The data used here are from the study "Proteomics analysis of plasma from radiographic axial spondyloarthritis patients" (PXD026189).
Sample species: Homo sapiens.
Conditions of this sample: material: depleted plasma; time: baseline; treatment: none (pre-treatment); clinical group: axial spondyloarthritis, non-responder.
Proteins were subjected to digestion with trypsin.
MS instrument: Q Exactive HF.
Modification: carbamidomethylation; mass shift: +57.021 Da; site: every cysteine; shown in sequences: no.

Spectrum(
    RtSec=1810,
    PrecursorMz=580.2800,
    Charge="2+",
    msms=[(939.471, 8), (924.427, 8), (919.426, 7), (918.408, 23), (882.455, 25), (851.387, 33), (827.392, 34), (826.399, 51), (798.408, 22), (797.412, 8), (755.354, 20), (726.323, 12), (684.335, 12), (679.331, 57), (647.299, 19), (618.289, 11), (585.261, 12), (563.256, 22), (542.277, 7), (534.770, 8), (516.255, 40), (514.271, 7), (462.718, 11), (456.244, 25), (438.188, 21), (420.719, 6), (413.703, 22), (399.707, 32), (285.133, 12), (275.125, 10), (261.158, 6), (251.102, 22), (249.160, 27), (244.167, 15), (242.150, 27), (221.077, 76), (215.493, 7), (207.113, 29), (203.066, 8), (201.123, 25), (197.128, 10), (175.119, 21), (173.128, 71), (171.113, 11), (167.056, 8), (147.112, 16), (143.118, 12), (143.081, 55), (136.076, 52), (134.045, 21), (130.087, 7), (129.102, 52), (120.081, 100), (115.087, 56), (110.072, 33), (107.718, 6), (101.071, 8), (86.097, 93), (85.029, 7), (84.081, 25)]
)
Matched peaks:
86.097: immonium L/I
110.072: immonium H
115.087: a2
120.081: immonium F
134.045: y1
136.076: immonium Y
143.081: b2
143.118: AV-CO internal
171.113: AV internal
173.128: IS-CO internal
201.123: IS internal
203.066: y2-H2O
221.077: y2
242.150: b3
261.158: FI internal
275.125: HH internal
285.133: HF internal
413.703: b7 2+
438.188: YHH internal
542.277: b5
618.289: y5
679.331: b6
755.354: y6
798.408: a7
826.399: b7
918.408: y7
939.471: b8
Interpretation: AAVYHHFISD
Confidence: almost certain, 99%
Molecular formula: C54H74N14O15
Error: -0.3 ppm
Bond coverage: 8 of 9
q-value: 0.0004
Organism: Homo sapiens
Neutral mass: 1158.545 Da
Order taken from the database: none